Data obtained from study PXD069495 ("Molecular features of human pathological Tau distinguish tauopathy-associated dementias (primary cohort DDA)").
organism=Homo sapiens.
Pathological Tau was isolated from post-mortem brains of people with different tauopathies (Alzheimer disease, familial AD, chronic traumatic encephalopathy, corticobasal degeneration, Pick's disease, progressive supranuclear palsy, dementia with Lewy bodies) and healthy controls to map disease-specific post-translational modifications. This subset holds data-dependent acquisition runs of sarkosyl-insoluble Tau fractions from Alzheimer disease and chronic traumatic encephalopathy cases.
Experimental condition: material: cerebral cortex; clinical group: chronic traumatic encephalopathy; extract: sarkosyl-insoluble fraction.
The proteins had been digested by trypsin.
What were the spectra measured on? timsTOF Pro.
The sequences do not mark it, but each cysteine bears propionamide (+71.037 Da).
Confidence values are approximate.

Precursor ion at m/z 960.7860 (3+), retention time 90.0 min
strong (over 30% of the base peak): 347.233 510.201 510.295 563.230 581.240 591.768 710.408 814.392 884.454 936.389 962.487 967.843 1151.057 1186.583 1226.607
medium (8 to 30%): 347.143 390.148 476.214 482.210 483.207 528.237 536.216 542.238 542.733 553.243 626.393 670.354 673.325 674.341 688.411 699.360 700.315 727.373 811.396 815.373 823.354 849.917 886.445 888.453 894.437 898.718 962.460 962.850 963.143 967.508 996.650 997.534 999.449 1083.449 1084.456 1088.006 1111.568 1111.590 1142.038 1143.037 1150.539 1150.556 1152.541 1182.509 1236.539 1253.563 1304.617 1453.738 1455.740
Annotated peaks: 347.233 y3, 510.295 y4, 710.408 y6, 884.454 y7, 997.534 y8, 1111.590 y9, 1226.607 y10, 670.354 y11++, 1453.738 y13, 727.373 y13++, 814.392 y14++, 849.917 y15++, 1150.556 y21++, 347.143 b3, 510.201 b4, 581.240 b5, 936.389 b9, 1083.449 b10, 1182.509 b11, 1253.563 b12, 1142.038 y21-NH3++, 563.230 b5-H2O, 1236.539 b12-NH3, 482.210 a4, 553.243 a5
Peptide call: TCAYAPSGNFVACGGLDNICSIYSLK (confident)
Modifications: only the fixed ones; Error: +2.4 ppm; Backbone bonds with an ion: 16 of 25; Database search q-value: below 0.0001; Source protein: Guanine nucleotide-binding protein G(I)/G(S)/G(T) subunit beta-2 (GNB2, P62879); Species: Homo sapiens; Residues the ladder does not order: T1-A3, P6-N9, S21-I22, S24-K26